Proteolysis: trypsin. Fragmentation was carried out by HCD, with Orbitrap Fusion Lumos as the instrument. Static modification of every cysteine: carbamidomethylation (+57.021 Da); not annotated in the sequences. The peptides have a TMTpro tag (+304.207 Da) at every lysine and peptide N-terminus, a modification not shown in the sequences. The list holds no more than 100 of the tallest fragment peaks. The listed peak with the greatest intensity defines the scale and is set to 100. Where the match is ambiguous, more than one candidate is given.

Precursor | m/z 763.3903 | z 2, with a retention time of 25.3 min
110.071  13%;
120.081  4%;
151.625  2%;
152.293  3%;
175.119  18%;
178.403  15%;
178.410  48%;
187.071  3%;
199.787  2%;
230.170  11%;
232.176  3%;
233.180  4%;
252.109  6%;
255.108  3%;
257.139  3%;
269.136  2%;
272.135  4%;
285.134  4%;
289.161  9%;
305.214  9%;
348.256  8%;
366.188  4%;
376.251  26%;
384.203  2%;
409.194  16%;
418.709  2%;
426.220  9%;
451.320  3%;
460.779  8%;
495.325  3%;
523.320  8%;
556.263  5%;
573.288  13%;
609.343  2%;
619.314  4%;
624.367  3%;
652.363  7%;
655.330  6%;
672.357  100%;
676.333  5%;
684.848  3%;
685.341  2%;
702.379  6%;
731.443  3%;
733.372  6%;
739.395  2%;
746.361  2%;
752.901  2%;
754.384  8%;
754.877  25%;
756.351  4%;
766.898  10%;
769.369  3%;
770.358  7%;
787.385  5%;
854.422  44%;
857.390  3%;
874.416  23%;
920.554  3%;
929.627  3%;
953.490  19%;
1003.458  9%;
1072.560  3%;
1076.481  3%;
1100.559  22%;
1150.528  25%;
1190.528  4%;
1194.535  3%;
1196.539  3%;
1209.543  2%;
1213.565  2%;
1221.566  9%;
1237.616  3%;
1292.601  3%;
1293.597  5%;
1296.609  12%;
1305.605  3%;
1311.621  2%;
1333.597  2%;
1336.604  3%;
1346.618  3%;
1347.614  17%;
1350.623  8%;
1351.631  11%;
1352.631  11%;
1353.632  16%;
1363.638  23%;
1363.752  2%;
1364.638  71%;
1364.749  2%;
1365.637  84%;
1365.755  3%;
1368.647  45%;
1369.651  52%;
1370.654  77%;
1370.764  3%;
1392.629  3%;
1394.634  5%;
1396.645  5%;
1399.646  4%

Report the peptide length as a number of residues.
Its length is 10 residues.

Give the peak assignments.
175.119 [y1 +R] | 289.161 [y2 +N] | 426.220 [y3 +H] | 573.288 [y4 +F] | 672.357 [y5 +V] | 787.385 [y6 +D] | 874.416 [y7 +S] | 1003.458 [y8 +E] | 1150.528 [y9 +F] | 376.251 [b1 +A] | 523.320 [b2 +F] | 652.363 [b3 +E] | 739.395 [b4 +S] | 854.422 [b5 +D] | 953.490 [b6 +V] | 1100.559 [b7 +F] | 1237.616 [b8 +H] | 619.314 [b8 2+] | 676.333 [b9 2+ +N] | 272.135 [y2-NH3] | 409.194 [y3-NH3] | 556.263 [y4-NH3] | 655.330 [y5-NH3] | 769.369 [y6-H2O] | 770.358 [y6-NH3] | 857.390 [y7-NH3] | 348.256 [a1] | 495.325 [a2] | 624.367 [a3] | 1072.560 [a7] | 754.384 [parent-H2O 2+] | 754.877 [parent-NH3 2+] | 252.109 [internal-HN] | 257.139 [internal-FH-CO] | 285.134 [internal-FH] | 384.203 [internal-VFH] | 110.071 [imm H] | 120.081 [imm F] | 305.214 [whole tag]

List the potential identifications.
AFESDVFHNR (prob. 99%)

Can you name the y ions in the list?
y1, y2, y3, y4, y5, y6, y7, y8 and y9.

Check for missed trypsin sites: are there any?
There are none.

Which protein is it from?
TRAF-type zinc finger domain-containing protein 1 (TRAFD1, O14545), residues 188 to 197.